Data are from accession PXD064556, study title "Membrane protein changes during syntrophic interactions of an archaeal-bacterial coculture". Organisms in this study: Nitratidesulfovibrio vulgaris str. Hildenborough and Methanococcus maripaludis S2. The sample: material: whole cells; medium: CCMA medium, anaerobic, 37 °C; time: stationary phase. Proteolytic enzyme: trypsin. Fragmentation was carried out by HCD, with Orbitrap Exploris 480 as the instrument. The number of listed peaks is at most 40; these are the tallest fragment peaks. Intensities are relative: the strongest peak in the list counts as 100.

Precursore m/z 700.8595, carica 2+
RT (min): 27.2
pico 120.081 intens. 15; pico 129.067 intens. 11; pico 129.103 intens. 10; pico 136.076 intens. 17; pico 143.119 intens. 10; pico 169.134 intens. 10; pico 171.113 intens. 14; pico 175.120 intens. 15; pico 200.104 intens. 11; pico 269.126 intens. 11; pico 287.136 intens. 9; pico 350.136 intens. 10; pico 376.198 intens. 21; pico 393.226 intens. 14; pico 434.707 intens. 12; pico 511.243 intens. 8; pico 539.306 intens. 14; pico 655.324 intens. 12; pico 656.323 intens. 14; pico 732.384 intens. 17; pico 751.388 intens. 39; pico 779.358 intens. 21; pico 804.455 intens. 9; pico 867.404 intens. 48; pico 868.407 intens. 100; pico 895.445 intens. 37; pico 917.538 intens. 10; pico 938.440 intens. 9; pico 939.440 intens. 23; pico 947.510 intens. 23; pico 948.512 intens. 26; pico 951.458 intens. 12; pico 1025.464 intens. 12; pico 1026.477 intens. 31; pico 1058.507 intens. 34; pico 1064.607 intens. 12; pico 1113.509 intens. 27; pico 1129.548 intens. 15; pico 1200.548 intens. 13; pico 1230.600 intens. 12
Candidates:
  VATAYYNSAVWR 0.99
Cleavages seen: 6 of 11
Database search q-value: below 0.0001
Organism: Nitratidesulfovibrio vulgaris
Explained peaks: 895.445 is y7, 1058.507 is y8, 732.384 is y6, 136.076 is imm Y, 1129.548 is y9, 175.120 is y1, 171.113 is b2, 1230.600 is y10, 143.119 is a2
Probable co-eluting peptide: AGASSSAPDFDAFR/2 at m/z 699.82, with 129.067 is b2, 200.104 is b3, 287.136 is b4, 393.226 is y3, 655.324 is y5, 867.404 is y7, 938.440 is y8